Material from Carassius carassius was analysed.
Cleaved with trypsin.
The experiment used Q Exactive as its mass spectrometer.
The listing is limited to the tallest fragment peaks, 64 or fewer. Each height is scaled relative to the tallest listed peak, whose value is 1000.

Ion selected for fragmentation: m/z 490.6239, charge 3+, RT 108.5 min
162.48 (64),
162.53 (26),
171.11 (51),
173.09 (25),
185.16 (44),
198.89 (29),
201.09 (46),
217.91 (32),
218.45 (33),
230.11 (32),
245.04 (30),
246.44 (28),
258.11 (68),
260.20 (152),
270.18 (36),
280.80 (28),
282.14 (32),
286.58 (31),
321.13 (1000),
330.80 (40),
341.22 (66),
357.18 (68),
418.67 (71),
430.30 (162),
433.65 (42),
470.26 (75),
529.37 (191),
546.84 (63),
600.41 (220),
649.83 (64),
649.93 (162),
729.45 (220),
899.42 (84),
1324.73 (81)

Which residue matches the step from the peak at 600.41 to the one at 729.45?
A gap of 129.04 fits glutamate (E), residue mass 129.04.

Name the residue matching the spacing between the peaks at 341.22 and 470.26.
A residue mass of 129.04, that of glutamate (E), matches the observed gap of 129.04.

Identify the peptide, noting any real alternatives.
IVQEVTAEAVAVLK, probability 0.99

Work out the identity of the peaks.
260.20 y2 +LK | 430.30 y4 +AV | 529.37 y5 +V | 600.41 y6 +A | 729.45 y7 +E | 341.22 b3 +IVQ | 470.26 b4 +E | 185.16 a2 | 270.18 VAV internal | 357.18 VQE internal